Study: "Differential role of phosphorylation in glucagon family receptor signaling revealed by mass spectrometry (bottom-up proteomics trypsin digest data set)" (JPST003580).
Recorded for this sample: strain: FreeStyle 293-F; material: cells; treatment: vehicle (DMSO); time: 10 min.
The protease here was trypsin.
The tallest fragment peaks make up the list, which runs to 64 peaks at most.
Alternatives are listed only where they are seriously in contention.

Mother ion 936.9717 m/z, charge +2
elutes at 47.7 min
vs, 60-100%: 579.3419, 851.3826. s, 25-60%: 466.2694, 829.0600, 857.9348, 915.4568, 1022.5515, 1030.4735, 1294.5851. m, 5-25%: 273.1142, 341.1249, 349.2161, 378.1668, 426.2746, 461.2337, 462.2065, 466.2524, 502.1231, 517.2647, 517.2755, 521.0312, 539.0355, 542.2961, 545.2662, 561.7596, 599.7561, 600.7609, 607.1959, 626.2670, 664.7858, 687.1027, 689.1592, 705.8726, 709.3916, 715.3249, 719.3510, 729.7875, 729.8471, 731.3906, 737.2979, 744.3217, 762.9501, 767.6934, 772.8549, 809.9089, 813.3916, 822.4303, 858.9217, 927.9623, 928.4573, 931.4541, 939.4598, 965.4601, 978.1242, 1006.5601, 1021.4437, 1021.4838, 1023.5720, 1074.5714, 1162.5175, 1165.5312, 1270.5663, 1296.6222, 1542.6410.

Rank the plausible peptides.
[Carbamidomethyl]-TPPLLENSLPQC[Carbamidomethyl]YQR - 0.90

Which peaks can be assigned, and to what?
b4 = 466.2694, b5 = 579.3419, y4 = 626.2670, y5-17 = 737.2979, b7 = 822.4303, y6 = 851.3826, y14^2 = 857.9348, prec-18^2 = 927.9623, prec-17^2 = 928.4573, b9 = 1022.5515, y9 = 1165.5312, y10 = 1294.5851

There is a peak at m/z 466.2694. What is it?
mz=466.2694; ion=b4; description=the first 4 residues (TPPL), charge 1+

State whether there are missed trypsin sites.
No, none.

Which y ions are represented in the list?
y4, y6, y9, y10 and y14.

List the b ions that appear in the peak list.
b4, b5, b7 and b9.